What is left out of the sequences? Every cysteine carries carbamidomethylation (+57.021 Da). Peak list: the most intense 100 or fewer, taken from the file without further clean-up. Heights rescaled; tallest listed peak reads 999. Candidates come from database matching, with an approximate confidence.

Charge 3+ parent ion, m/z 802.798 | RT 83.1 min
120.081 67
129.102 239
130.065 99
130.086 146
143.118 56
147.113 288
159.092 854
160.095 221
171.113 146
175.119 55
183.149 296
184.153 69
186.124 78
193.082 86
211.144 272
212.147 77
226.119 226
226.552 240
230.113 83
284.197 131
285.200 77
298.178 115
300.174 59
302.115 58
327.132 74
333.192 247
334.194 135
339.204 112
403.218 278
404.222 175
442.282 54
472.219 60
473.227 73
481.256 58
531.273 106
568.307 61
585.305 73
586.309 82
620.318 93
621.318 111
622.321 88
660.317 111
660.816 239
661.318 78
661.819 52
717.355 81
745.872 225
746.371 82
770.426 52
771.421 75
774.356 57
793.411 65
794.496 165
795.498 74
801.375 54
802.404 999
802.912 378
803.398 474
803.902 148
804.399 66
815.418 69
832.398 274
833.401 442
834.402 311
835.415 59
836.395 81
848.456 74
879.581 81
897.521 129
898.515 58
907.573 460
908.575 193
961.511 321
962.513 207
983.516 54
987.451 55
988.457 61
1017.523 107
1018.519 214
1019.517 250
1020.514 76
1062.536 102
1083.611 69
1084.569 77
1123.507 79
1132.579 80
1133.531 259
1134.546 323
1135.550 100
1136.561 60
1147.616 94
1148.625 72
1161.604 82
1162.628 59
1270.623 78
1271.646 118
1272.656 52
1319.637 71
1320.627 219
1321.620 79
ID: IGTRAPVVLPQIVTPELTNM[Oxidation]LK, good, 90%
Modified residues: oxidation on M20 | Share of listed intensity explained: 19% | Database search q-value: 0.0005 | Organism: Fervidobacterium pennivorans | Precursor neutral mass: 2405.372 Da | Order not shown by the fragments: I1-G2, T3-V8, P10-I12, P15-L21
Interpreted peaks:
b9+ 907.573
y8+ 961.511
y1+ 147.113
y1-H2O+ 129.102
y8+ M+1 962.513
b9+ M+1 908.575
b8+ 794.496
b2+ 171.113
y1-NH3+ 130.086
y16-NH3++ 897.521
b7-H2O++ 339.204
y9+ 1062.536
y10+ 1161.604
a9+ 879.581
b8+ M+1 795.498
y8++ 481.256
a2+ 143.118

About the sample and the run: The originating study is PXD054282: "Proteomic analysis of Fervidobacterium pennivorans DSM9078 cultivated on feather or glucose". Sample from Fervidobacterium pennivorans DSM 9078. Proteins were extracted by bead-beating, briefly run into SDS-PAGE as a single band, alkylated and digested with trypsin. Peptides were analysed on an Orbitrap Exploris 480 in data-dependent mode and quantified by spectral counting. The sample: strain: DSM 9078; genome: CP003260. Enzyme used for proteolysis: trypsin. These spectra were measured on Orbitrap Exploris 480.